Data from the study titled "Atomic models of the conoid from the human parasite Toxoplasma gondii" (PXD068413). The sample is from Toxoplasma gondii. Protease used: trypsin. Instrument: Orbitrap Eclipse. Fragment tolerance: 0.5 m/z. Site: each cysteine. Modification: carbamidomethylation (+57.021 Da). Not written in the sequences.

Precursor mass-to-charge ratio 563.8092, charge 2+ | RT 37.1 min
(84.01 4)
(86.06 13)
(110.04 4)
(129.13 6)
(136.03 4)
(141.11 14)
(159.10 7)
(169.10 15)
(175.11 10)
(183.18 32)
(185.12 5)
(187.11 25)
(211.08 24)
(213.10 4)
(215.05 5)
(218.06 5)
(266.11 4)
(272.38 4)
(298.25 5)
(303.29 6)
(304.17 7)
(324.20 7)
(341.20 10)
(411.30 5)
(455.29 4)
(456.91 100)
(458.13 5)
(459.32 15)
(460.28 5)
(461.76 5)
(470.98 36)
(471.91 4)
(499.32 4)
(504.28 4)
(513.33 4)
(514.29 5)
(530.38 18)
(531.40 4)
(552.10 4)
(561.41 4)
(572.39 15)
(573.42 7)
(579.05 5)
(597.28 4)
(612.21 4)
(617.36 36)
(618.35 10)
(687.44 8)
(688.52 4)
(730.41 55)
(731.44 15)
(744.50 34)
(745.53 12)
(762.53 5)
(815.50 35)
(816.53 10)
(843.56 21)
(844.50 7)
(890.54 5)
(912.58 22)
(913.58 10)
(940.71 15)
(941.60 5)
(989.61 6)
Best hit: VSPLLSPEER
How sure: high
Chemical formula: C49H83N13O17
Error: +0.8 ppm
Taxon: Toxoplasma gondii
Marked peaks:
(84.01 4) <none>
(86.06 13) <imm L/I>
(110.04 4) <none>
(129.13 6) <none>
(136.03 4) <none>
(141.11 14) <none>
(159.10 7) <a2>
(169.10 15) <b2-H2O>
(175.11 10) <y1>
(183.18 32) <none>
(185.12 5) <none>
(187.11 25) <b2>
(211.08 24) <none>
(213.10 4) <none>
(215.05 5) <none>
(218.06 5) <none>
(266.11 4) <b3-H2O>
(272.38 4) <none>
(298.25 5) <none>
(303.29 6) <none>
(304.17 7) <y2>
(324.20 7) <none>
(341.20 10) <none>
(411.30 5) <none>
(455.29 4) <none>
(456.91 100) <none>
(458.13 5) <none>
(459.32 15) <none>
(460.28 5) <none>
(461.76 5) <none>
(470.98 36) <y8^2+>
(471.91 4) <none>
(499.32 4) <none>
(504.28 4) <none>
(513.33 4) <y4-NH3>
(514.29 5) <y9^2+>
(530.38 18) <y4>
(531.40 4) <y4 isotope>
(552.10 4) <none>
(561.41 4) <none>
(572.39 15) <none>
(573.42 7) <none>
(579.05 5) <none>
(597.28 4) <b6>
(612.21 4) <none>
(617.36 36) <y5>
(618.35 10) <y5 isotope>
(687.44 8) <none>
(688.52 4) <none>
(730.41 55) <y6>
(731.44 15) <y6 isotope>
(744.50 34) <none>
(745.53 12) <none>
(762.53 5) <none>
(815.50 35) <none>
(816.53 10) <none>
(843.56 21) <y7>
(844.50 7) <y7 isotope>
(890.54 5) <none>
(912.58 22) <none>
(913.58 10) <none>
(940.71 15) <y8>
(941.60 5) <y8 isotope>
(989.61 6) <none>